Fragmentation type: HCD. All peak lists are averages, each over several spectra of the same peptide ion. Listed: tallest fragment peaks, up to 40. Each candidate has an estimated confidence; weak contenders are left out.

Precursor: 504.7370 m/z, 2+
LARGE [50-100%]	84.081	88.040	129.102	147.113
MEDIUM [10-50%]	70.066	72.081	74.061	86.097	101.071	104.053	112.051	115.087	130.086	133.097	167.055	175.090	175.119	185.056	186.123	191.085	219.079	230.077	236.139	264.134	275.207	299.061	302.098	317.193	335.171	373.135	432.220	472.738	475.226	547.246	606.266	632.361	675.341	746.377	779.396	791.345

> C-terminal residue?
The residue is lysine (K).

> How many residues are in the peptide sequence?
Residues: 8.

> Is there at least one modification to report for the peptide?
Yes, the peptide carries oxidation on M3.

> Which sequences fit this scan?
DNM(ox)DELKK (0.99)

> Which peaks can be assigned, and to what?
imm. K-NH3 84.08 | imm. L/I 86.10 | a1 88.04 | imm. M 104.05 | y1-H2O 129.10 | y1-NH3 130.09 | y1 147.11 | b2 230.08 | y2 275.21 | precursor-CH4SO++ 472.74 | y5 632.36 | y6 779.40

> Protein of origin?
Peroxiredoxin Bcp (bcp, P0AE52), residues 55 to 62.

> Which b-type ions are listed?
b2.

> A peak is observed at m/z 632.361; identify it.
That's y5 at m/z 632.361, in other words the last 5 residues (DELKK), charge 1+.